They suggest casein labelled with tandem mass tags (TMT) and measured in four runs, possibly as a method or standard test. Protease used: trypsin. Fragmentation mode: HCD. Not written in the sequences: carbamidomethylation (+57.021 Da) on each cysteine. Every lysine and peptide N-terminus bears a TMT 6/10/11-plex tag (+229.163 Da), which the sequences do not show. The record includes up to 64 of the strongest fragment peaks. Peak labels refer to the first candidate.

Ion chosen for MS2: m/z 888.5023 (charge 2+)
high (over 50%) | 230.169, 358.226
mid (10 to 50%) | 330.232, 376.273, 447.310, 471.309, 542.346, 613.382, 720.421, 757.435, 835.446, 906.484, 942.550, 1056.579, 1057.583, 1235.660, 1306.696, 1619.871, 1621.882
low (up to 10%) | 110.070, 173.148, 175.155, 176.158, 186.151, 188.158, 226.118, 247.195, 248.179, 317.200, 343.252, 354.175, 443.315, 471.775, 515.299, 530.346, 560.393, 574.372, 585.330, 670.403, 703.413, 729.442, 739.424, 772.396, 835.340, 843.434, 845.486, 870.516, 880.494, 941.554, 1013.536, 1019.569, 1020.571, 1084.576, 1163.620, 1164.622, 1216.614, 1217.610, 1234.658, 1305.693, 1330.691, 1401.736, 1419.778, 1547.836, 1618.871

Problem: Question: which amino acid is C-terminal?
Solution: That is lysine (K).

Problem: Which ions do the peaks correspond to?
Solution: y1 (376.273) | y2 (447.310) | y3 (560.393) | y4 (720.421) | y5 (835.446) | y6 (906.484) | y7 (1019.569) | y9 (1163.620) | y10 (1234.658) | y11 (1305.693) | b1 (358.226) | b2 (471.309) | b3 (542.346) | b4 (613.382) | b5 (670.403) | b6 (757.435) | b7 (870.516) | b8 (941.554) | b9 (1056.579) | b10 (1216.614) | b6-H2O (739.424) | a1 (330.232) | a2 (443.315) | a6 (729.442) | whole tag (230.169) | y7 isotope (1020.571) | b9 isotope (1057.583) | y9 isotope (1164.622) | b10 isotope (1217.610) | y10 isotope (1235.660) | y11 isotope (1306.696)

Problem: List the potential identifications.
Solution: QLAAGSIADCLAK, 99%
Likely interfering peptide: DAVAGEAVAAPQQWVPPSSPTK (3+), giving b3 (515.299) | y3 (574.372) | b6 (772.396) | b7 (843.434) | y6 (845.486) | b9 (1013.536) | b10 (1084.576)